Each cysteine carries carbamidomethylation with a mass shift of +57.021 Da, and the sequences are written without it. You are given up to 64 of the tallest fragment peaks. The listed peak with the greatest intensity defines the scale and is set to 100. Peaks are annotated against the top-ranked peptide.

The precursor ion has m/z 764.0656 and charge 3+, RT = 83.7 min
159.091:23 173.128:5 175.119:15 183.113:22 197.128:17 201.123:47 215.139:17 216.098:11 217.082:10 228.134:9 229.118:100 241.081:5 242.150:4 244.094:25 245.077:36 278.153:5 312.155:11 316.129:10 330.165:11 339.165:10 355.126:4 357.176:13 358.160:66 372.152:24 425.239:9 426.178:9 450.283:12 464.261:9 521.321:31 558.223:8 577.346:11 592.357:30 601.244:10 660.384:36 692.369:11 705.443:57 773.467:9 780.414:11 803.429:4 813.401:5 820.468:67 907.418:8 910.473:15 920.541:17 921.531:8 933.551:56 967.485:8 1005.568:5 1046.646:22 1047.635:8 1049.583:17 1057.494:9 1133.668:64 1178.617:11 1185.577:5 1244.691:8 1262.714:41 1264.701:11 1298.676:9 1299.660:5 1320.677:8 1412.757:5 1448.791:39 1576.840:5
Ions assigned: 450.283: y3, 521.321: y4, 592.357: y5, 705.443: y6, 820.468: y7, 933.551: y8, 1046.646: y9, 1133.668: y10, 1262.714: y11, 1448.791: y12, 1576.840: y13, 910.473: y15(2+), 229.118: b2, 358.160: b3, 1244.691: y11-H2O, 780.414: y13-NH3(2+), 201.123: a2, 330.165: a3, 216.098: internal NE-CO, 217.082: internal ES, 228.134: internal IN, 244.094: internal NE, 245.077: internal DE, 316.129: internal WE, 339.165: internal EIN-H2O, 357.176: internal EIN, 372.152: internal NEQ, 159.091: immonium W
Match: IDEINEQWESLIDLAAFRK
P(correct): 0.99
Runners-up: none close
Molecular formula: C103H160N26O33
Calculated monoisotopic mass: 2289.1641 Da
Mass error: +4.7 ppm
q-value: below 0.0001
Taxon: Dreissena polymorpha
Residues whose order the peaks leave open: I1-D2, N5-E6, F17-K19

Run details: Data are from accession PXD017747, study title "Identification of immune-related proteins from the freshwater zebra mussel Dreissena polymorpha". The material is from Dreissena polymorpha. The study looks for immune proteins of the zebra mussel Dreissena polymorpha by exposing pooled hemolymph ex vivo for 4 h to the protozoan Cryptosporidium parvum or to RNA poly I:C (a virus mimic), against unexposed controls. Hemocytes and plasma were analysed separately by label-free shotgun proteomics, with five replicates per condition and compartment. Peptides were produced with trypsin as the protease. Instrument for these spectra: Q Exactive HF.